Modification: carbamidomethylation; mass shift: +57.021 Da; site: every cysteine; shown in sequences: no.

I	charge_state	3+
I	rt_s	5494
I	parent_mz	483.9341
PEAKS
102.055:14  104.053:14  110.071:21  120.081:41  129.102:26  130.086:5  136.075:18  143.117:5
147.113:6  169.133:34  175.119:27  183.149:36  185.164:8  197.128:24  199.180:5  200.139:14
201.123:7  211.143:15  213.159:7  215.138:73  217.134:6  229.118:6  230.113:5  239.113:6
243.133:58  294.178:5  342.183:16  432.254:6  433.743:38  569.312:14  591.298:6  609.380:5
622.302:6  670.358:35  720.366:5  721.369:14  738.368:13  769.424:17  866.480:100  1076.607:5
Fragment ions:
175.12: y1
432.25: y4
569.31: y5
670.36: y6
769.42: y7
866.48: y8
433.74: y8^2+
1076.61: y10
243.13: b2
215.14: a2
169.13: int PV-CO
183.15: int PL-CO
197.13: int PV
201.12: int VT
211.14: int PL
239.11: int TH
342.18: int MPL
102.06: imm(E)
104.05: imm(M)
110.07: imm(H)
Putative IDs:
- LEMPLPVTHSAVR, probability 99%
Mods: none | Chemical formula: C64H108N18O18S | Error: -0.3 ppm | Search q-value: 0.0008 | Neutral mass: 1448.780 Da | Specificity: one end was not made by the enzyme

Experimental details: Digestion was done with trypsin. Mass spectrometer: Q Exactive Plus.